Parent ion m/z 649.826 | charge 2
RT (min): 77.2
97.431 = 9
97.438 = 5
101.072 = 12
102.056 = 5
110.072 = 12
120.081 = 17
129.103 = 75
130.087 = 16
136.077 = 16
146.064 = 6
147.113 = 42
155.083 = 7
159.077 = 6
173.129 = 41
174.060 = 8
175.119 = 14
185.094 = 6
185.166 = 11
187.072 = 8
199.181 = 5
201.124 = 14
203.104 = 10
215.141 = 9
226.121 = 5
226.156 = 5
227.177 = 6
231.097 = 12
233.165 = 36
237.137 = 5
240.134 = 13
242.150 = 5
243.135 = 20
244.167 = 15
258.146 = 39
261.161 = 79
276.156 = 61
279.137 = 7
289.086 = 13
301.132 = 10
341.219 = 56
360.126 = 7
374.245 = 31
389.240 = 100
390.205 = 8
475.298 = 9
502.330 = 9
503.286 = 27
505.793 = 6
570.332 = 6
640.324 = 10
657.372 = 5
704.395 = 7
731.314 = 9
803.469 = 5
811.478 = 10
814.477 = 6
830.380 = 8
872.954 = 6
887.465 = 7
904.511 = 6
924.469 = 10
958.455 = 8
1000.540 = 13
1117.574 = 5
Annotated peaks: 101.072 [Imm-Q]; 129.103 [y1-H2O]; 130.087 [y1-NH3]; 146.064 [a1]; 147.113 [y1]; 174.060 [b1]; 226.156 [y2-H2O]; 244.167 [y2]; 289.086 [b2]; 341.219 [y3]; 360.126 [b3]; 505.793 [y9++]; 731.314 [b6]; 811.478 [y7]; 830.380 [b7]; 958.455 [b8]
Likeliest peptide: [Acetyl]-MDAQKDVQPPK
ID confidence: very high
Elemental formula: C55H91N15O19S | Cleavages seen: 9 of 10 | Precursor neutral mass: 1297.637 Da | Order not fixed by the main ion series: K5-D6

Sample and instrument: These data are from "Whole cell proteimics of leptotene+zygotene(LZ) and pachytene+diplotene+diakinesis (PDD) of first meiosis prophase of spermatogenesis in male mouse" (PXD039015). Sample organism: Mus musculus. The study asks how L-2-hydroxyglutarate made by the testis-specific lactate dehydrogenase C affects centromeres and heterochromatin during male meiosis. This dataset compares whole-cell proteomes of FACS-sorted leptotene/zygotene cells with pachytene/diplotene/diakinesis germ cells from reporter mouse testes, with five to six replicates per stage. The enzyme used for digestion was trypsin. The peptide ions were fragmented by HCD; the mass spectrometer was Q Exactive Plus.